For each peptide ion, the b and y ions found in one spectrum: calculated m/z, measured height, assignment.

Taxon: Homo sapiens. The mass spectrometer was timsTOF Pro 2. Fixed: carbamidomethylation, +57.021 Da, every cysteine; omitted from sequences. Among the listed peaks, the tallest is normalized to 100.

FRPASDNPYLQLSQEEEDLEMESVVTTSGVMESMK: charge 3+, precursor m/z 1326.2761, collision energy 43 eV
304.177	76	b2
365.185	100	y3
494.228	76	y4
625.268	12	y5
674.326	42	b6
781.358	84	y7
868.390	45	y8
969.438	57	y9
1048.485	66	b9
1070.486	35	y10
1169.554	42	y11
1402.711	48	b12
1404.637	72	b24²⁺
1484.697	29	y14

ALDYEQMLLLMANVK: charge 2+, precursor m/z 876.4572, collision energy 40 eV
246.181	84	y2
300.155	43	b3
360.224	60	y3
431.261	44	y4
463.219	48	b4
562.302	100	y5
592.261	9	b5
675.386	50	y6
720.320	53	b6
788.470	65	y7
851.360	65	b7
901.554	63	y8
964.444	44	b8
1032.594	52	y9
1077.529	71	b9
1160.653	11	y10
1190.613	32	b10
1289.696	46	y11
1567.786	41	y13

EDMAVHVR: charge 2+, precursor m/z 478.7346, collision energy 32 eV
245.077	68	b2
411.246	52	y3
447.154	51	b4
510.315	100	y4
546.223	49	b5
581.352	50	y5
712.392	72	y6
827.419	24	y7

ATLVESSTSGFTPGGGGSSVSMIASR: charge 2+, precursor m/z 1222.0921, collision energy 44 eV
262.151	49	y2
333.188	35	y3
385.245	51	b4
446.272	44	y4
514.287	47	b5
577.313	48	y5
601.319	25	b6
664.345	52	y6
688.351	65	b7
789.399	38	b8
850.445	56	y8
876.431	37	b9
933.452	31	b10
937.477	33	y9
1080.521	100	b11
1108.542	44	y12
1165.563	52	y13
1181.568	29	b12
1262.616	41	y14
1363.663	26	y15
1510.732	8	y16
1654.785	35	y18

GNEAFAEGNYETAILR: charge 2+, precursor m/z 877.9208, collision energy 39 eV
288.203	52	y2
372.151	44	b4
401.287	51	y3
519.220	49	b5
573.372	68	y5
590.257	100	b6
702.414	42	y6
719.299	34	b7
865.478	10	y7
979.521	61	y8
1036.542	63	y9
1165.585	14	y10
1236.622	34	y11
1383.690	59	y12

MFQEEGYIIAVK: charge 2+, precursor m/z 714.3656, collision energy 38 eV
317.218	100	y3
430.302	31	y4
763.471	41	y7
892.514	35	y8
1021.556	55	y9
1296.683	63	y11

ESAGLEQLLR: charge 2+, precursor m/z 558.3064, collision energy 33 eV
401.287	100	y3
529.346	84	y4
658.388	74	y5
771.472	47	y6
828.494	70	y7
899.531	58	y8

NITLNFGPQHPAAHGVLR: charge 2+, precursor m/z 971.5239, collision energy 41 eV
442.266	53	b4
444.293	100	y4
556.309	85	b5
581.352	40	y5
652.389	88	y6
820.479	77	y8
957.538	31	y9
1239.671	76	y12
1361.696	64	b13

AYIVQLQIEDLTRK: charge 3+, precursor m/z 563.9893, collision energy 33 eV
348.192	41	b3
404.262	60	y3
517.346	60	y4
558.325	73	y9²⁺
622.354	31	y10²⁺
632.373	44	y5
761.415	100	y6
816.461	21	b7
874.499	51	y7
1002.558	52	y8
1115.642	8	y9
1243.700	42	y10

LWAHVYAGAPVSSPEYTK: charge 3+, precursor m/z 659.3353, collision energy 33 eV
300.171	12	b2
411.224	19	y3
504.256	86	y9²⁺
508.267	23	b4
540.266	32	y4
607.335	38	b5
637.319	25	y5
670.343	49	b13²⁺
685.335	18	y13²⁺
724.351	38	y6
811.383	100	y7
841.436	23	b7
898.457	34	b8
910.452	53	y8
969.494	37	b9
1007.504	25	y9
1165.615	5	b11

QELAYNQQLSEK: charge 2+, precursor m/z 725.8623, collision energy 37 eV
258.108	64	b2
276.155	55	y2
363.187	86	y3
371.193	68	b3
442.230	67	b4
476.271	35	y4
604.330	100	y5
732.389	51	y6
846.432	41	y7
847.394	10	b7
1009.495	34	y8
1080.532	53	y9
1088.537	43	b9
1193.616	37	y10
1322.659	31	y11

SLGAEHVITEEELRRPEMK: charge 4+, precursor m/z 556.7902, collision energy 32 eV
465.271	30	y7²⁺
504.249	46	y4
529.792	49	y8²⁺
594.314	100	y9²⁺
595.283	28	b6
658.835	45	y10²⁺
660.350	23	y5
709.359	59	y11²⁺
765.901	39	y12²⁺
815.435	53	y13²⁺
816.451	35	y6
883.965	38	y14²⁺
984.004	19	y16²⁺
1316.663	27	y10

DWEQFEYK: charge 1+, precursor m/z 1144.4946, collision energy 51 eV
302.114	87	b2
439.219	67	y3
559.215	100	b4
586.287	41	y4
706.283	90	b5
714.346	25	y5
835.326	47	b6
843.388	51	y6
998.389	51	b7
1029.468	47	y7

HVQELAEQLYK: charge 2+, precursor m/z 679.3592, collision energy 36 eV
237.135	77	b2
310.176	77	y2
423.260	45	y3
494.236	37	b4
607.320	77	b5
680.361	93	y5
807.400	66	b7
935.458	61	b8
993.525	63	y8
1048.542	22	b9
1121.584	12	y9
1211.605	100	b10